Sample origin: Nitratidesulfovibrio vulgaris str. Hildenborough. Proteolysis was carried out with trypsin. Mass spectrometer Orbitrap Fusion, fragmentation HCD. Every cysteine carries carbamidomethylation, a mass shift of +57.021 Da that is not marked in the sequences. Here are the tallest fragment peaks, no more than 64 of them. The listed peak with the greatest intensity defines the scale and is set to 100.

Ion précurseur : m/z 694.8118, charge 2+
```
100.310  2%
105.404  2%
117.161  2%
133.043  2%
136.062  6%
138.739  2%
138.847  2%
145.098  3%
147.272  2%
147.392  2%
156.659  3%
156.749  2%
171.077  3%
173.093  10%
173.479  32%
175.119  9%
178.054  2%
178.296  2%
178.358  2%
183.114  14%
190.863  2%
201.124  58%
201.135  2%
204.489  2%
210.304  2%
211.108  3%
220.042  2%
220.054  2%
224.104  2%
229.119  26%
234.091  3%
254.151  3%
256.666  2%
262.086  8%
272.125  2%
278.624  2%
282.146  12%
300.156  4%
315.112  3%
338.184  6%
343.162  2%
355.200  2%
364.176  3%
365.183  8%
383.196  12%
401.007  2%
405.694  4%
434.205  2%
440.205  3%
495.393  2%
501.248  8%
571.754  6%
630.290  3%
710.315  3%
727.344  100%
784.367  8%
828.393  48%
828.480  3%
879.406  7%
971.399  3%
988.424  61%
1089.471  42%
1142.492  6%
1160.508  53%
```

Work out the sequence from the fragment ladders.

At charge 2+, a precursor m/z of 694.8118 gives a neutral mass of 1387.609 Da.

From the C-terminus, the y series, with water plus one proton (19.018) as its origin:
y1 175.119: +156.101 = R
y2 338.184: +163.065 = Y
y3 501.248: +163.064 = Y
y4 630.290: +129.042 = E
y5 727.344: +97.054 = P
y6 828.393: +101.049 = T
y7 988.424: +160.031 = C(+57.02)
y8 1089.471: +101.047 = T
y9 1160.508: +71.037 = A
MH+ - last y ion: 228.11 = a gap (could be D + L/I, or E + V, or M + P, in either order)

Starting from a proton (1.007), the b series reads from the N-terminus:
b2 229.119: +228.112 = a gap (could be D + L/I, or E + V, or M + P, in either order)
b3 300.156: +71.037 = A

From these steps alone: [gap 228.112]ATCTPEYYR.

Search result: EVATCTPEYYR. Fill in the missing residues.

- EV: calculated 228.111, observed 228.112
Total: 1387.608 Da calculated, 1387.609 Da from the precursor.

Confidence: 99%
Fragment ions: 727.344 -> y5+, 988.424 -> y7+, 201.124 -> a2+, 1160.508 -> y9+, 828.393 -> y6+, 1089.471 -> y8+, 229.119 -> b2+, 383.196 -> b4-H2O+, 282.146 -> b3-H2O+, 173.093 -> int AT, 175.119 -> y1+, 262.086 -> int TC, 501.248 -> y3+, 571.754 -> y9-H2O++, 1142.492 -> y9-H2O+, 338.184 -> y2+, 300.156 -> b3+, 405.694 -> y6-H2O++, 710.315 -> y5-NH3+, 234.091 -> int TC-CO, 211.108 -> b2-H2O+, 145.098 -> int AT-CO, 630.290 -> y4+, 364.176 -> y5++, 971.399 -> y7-NH3+, 133.043 -> imm. C(cam)